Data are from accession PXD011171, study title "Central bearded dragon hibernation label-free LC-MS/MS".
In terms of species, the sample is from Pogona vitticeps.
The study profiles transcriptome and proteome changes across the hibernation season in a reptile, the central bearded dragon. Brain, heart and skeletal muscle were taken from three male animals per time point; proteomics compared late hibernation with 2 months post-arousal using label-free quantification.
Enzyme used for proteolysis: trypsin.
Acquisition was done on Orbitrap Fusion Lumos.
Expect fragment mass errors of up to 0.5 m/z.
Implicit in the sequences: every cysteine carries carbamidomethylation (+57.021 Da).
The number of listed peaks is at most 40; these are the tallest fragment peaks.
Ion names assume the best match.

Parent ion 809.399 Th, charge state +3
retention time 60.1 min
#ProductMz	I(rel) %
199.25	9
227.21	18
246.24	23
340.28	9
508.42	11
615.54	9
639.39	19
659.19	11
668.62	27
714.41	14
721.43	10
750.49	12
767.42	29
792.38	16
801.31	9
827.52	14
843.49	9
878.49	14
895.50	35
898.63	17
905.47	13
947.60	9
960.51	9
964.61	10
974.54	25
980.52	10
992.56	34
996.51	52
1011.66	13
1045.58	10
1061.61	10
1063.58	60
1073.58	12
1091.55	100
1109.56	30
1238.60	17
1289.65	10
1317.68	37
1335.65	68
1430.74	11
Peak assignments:
y2: 246.24
y4: 508.42
y5: 639.39
y6: 767.42
y7: 895.50
y8: 996.51
y9: 1109.56
y10: 1238.60
y11: 1335.65
y11++: 668.62
b6: 721.43
b7: 792.38
b8: 905.47
b9: 992.56
b12: 1317.68
b13: 1430.74
y7-NH3: 878.49
b9-H2O: 974.54
b10-H2O: 1073.58
a9: 964.61
b12++ or y11-H2O++: 659.19
Candidate: GSQEYRALSVPELTQQMFDAR (99%)
Chemical formula: C104H164N30O35S
Monoisotopic mass: 2425.1696 Da
Intensity explained: 59%
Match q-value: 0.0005
From protein: Tubulin beta chain (TUBB1, A0A6J0UPE5)
Measured neutral mass: 2425.175 Da
Order not shown by the fragments: G1-R6, F18-D19, A20-R21